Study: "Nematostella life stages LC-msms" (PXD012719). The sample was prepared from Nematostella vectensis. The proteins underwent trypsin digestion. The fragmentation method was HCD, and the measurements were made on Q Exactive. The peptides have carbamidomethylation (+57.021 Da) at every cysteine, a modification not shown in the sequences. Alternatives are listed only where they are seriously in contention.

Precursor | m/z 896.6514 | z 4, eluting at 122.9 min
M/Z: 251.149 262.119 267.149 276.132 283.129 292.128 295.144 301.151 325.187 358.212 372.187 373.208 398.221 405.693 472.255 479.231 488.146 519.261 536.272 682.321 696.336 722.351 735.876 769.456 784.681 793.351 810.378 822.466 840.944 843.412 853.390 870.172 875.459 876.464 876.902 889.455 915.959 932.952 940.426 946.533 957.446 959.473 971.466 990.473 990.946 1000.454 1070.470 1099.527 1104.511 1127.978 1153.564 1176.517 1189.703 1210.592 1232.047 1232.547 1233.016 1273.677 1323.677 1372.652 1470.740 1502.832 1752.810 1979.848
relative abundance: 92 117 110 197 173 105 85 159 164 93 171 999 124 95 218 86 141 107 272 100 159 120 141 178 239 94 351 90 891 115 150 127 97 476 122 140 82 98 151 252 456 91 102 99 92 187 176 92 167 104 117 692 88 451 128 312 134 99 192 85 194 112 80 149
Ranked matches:
1. NFKEYQFFQPDCDLGGGAHCIVFMWYPEK - very high, 99%
Calculated mass: 3582.5835 Da
Precursor error: -2.0 ppm
Explained intensity: 51%
Bond coverage: 18 of 28
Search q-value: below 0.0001
Taxon: Nematostella vectensis
Residues the ladder does not order: N1-F2, K3-E4, L14-H19, C20-I21, P27-K29
What each peak is:
* 373.208 = y3
* 536.272 = y4
* 722.351 = y5
* 853.390 = y6
* 1000.454 = y7
* 1099.527 = y8
* 1372.652 = y10
* 932.952 = y16^2
* 990.473 = y17^2
* 1070.470 = y18^2
* 1127.978 = y19^2
* 1176.517 = y20^2
* 784.681 = y20^3
* 262.119 = b2
* 519.261 = b4
* 682.321 = b5
* 810.378 = b6
* 405.693 = b6^2
* 957.446 = b7
* 479.231 = b7^2
* 1104.511 = b8
* 1232.047 = y21-NH3^2
* 793.351 = b6-NH3
* 940.426 = b7-NH3
* 267.149 = internal FF-CO
* 276.132 = internal QF
* 292.128 = internal YQ
* 295.144 = internal FF
* 488.146 = internal PDCD
* 1232.547 = y21-NH3^2 isotope